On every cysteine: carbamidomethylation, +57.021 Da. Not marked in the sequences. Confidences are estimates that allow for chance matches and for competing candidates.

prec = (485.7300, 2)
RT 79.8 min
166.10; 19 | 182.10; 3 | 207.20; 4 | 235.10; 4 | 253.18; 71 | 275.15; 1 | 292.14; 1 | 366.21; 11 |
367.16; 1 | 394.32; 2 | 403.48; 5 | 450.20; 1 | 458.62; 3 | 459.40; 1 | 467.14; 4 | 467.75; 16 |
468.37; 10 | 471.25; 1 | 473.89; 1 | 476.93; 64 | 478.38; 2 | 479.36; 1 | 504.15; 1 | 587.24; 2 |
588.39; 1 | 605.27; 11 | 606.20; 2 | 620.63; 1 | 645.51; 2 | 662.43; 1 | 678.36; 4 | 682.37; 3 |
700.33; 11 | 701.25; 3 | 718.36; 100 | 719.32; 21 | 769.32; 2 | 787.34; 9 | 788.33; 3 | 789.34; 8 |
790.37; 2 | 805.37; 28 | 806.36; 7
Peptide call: EYPNTISF
Estimated confidence: high
Other contenders: n/a
Modified residues: none | Chemical formula: C45H63N9O15 | Calculated monoisotopic mass: 969.4444 Da | Mass error: +1.1 ppm | Explained intensity: 28% | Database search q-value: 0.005 | From protein: Beta-2-glycoprotein 1 (APOH, P02749) | Species: Homo sapiens | Observed mass: 969.445 Da | Residues whose order the peaks leave open: E1-Y2, P3-T5, S7-F8
Fragment matches: 366.21 y3; 605.27 b5; 678.36 y6; 718.36 b6

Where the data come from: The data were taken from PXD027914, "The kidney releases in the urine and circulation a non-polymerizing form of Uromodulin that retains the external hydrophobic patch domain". The sample was obtained from Homo sapiens. Recorded for this sample: method: Orbitrap Fusion Lumos, chymotrypsin digest, CID. enzyme=chymotrypsin. Spectra were acquired by CID fragmentation.